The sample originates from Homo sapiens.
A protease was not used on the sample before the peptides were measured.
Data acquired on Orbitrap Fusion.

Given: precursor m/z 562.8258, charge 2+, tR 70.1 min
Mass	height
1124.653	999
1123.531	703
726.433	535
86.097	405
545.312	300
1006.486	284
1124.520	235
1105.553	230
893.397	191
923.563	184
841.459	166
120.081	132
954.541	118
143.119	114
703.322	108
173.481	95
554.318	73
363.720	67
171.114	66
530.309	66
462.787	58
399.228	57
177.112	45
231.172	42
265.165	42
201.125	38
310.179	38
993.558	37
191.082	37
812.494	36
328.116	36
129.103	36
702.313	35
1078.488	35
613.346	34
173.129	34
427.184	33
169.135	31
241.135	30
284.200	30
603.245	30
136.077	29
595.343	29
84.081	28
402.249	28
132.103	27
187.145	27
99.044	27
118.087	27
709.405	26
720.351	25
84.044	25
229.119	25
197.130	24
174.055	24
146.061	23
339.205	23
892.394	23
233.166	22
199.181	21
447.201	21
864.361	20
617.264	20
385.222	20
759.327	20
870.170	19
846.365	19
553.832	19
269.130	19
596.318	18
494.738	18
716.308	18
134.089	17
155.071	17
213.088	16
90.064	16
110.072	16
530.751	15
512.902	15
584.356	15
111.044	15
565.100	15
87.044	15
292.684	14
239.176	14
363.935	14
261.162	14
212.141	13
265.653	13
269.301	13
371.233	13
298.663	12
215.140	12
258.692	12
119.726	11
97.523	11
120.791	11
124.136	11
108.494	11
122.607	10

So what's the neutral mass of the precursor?
1123.637 Da, found by subtracting 1.00728 from the m/z and multiplying the difference by 2.

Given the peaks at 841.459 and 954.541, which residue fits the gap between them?
With a residue mass of 113.084, leucine or isoleucine (L/I) matches the gap of 113.082.

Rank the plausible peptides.
GLLDPVQRNL (very high, 99%)

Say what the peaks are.
84.044,imm(Q-17)
86.097,imm(L/I)
132.103,y1
143.119,a2
171.114,b2
229.119,y2-17
284.200,b3
363.720,y6^2+
371.233,a4
385.222,y3-17
399.228,b4
402.249,y3
530.309,y4
554.318,p-17^2+
709.405,y6-17
726.433,y6
841.459,y7
954.541,y8
993.558,b9
1124.653,p

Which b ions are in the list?
b2, b3, b4 and b9.

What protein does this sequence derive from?
Zinc finger protein 234 (ZNF234, Q14588), residues 23 to 32.